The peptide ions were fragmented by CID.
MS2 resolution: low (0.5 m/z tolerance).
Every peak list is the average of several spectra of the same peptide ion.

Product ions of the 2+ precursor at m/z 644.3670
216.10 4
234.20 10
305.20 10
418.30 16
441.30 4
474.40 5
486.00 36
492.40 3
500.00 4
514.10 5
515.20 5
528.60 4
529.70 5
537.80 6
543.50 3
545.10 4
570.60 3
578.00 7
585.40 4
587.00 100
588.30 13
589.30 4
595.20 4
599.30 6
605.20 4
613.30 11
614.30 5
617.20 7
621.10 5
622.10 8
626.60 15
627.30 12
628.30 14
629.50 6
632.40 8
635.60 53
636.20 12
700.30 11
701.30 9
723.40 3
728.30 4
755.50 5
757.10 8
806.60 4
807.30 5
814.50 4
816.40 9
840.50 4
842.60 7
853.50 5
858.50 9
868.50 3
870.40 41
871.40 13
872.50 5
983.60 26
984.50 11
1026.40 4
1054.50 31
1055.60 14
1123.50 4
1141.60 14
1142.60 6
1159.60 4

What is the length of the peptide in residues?
12 amino acid residues.

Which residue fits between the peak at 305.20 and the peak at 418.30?
With a residue mass of 113.08, leucine or isoleucine (L/I) matches the gap of 113.10.

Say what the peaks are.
[(234.20, "y2 +SK"), (305.20, "y3 +A"), (418.30, "y4 +L"), (588.30, "y6 +GI"), (814.50, "y8 +IL"), (486.00, "y9++ +R"), (543.50, "y10++ +D"), (700.30, "b6"), (870.40, "b8 +GI"), (983.60, "b9 +L"), (1054.50, "b10 +A"), (1141.60, "b11 +S"), (216.10, "y2-H2O"), (853.50, "b8-NH3"), (1123.50, "b11-H2O"), (587.00, "y11++ or b5"), (635.60, "prec-H2O++"), (636.20, "prec-NH3++"), (589.30, "y6 13C"), (871.40, "b8 13C"), (984.50, "b9 13C"), (1055.60, "b10 13C"), (1142.60, "b11 13C")]

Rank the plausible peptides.
DSDRILGILASK
Certainty: 99%

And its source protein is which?
Septum site-determining protein MinD (minD, P0AEZ3), residues 152 to 163.

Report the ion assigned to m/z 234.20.
Peak at m/z 234.20, assigned y2: the last 2 residues (SK), charge 1+.

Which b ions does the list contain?
b6, b8, b9, b10 and b11.

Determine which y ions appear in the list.
y2, y3, y4, y6, y8, y9 and y10.